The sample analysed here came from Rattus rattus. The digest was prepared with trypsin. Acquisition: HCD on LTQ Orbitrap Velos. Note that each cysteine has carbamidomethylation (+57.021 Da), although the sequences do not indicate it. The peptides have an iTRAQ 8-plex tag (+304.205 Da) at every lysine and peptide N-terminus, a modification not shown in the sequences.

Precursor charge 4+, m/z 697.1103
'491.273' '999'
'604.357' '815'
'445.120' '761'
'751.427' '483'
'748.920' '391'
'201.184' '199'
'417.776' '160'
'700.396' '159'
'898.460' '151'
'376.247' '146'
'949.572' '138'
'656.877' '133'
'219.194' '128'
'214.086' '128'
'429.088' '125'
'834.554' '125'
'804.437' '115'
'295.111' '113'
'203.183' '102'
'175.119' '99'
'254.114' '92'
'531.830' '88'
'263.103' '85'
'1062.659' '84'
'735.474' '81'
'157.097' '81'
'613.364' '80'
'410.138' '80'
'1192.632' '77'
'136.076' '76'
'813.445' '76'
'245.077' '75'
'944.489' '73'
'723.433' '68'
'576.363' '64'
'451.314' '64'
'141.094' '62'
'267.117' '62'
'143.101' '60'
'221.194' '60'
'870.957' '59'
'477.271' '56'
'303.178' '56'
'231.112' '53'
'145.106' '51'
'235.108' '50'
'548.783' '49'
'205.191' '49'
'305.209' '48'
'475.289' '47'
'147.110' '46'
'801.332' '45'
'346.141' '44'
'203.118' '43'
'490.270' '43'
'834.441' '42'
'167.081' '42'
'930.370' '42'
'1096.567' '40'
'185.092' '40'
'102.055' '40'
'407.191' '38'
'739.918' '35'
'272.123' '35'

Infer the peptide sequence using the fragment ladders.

Precursor neutral mass is 2784.412 Da (m/z 697.1103, charge state 4+).

Reading the y ions from the C-terminus, with water plus a proton (19.018) as the start:
y1 175.119: +156.101 = R
y2 303.178: +128.059 = Q
y3 735.474: +432.296 = K(+304.21)
y4 834.554: +99.080 = V
y5 949.572: +115.018 = D
y6 1062.659: +113.087 = L/I
Final y -> MH+: 1722.76 = a gap, left open

b series, read from the N-terminus, starting from a proton (1.007):
b1 376.247: +375.240 = A with the terminal +304.21
b2 491.273: +115.026 = D
b3 604.357: +113.084 = L/I
b4 751.427: +147.070 = F
b5 898.460: +147.033 = M(+15.99)

Between the cleavages of b 898.460 and y 1062.659, by the precursor mass: 825.31 = a gap, left open

The steps fix ADLFM[+15.9949](825.31 Da)LDVKQR, where a mass stands for residues that they leave open. Leu and Ile weigh the same, so both are written L.

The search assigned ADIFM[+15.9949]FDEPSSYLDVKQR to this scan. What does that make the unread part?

FDEPSSY accounts for the 825.31 gap (calc. 825.318).
The peptide's calculated mass is 2784.425 Da.

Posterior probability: 99%
Interpreted peaks: [(491.273, "b2"), (604.357, "b3"), (751.427, "b4"), (748.920, "y10²⁺"), (417.776, "y4²⁺"), (700.396, "y9²⁺"), (898.460, "b5"), (376.247, "b1"), (949.572, "y5"), (656.877, "y8²⁺"), (834.554, "y4"), (804.437, "y11-H2O²⁺"), (295.111, "int(FM[+15.9949])"), (175.119, "y1"), (254.114, "int(PSS-H2O)"), (531.830, "y6²⁺"), (263.103, "int(FD)"), (1062.659, "y6"), (735.474, "y3"), (157.097, "int(PS-CO)"), (613.364, "y7²⁺"), (410.138, "int(M[+15.9949]FD)"), (136.076, "immonium Y"), (813.445, "y11²⁺"), (245.077, "int(DE)"), (944.489, "y13²⁺"), (723.433, "a4"), (576.363, "a3"), (267.117, "int(FM[+15.9949]-CO)"), (870.957, "y12²⁺"), (303.178, "y2"), (235.108, "int(FD-CO)"), (305.209, "whole tag"), (475.289, "y5²⁺"), (167.081, "int(PS-H2O)"), (1096.567, "b7-CH4SO"), (185.092, "int(PS)"), (102.055, "immonium E"), (739.918, "y10-H2O²⁺"), (272.123, "int(PSS)")]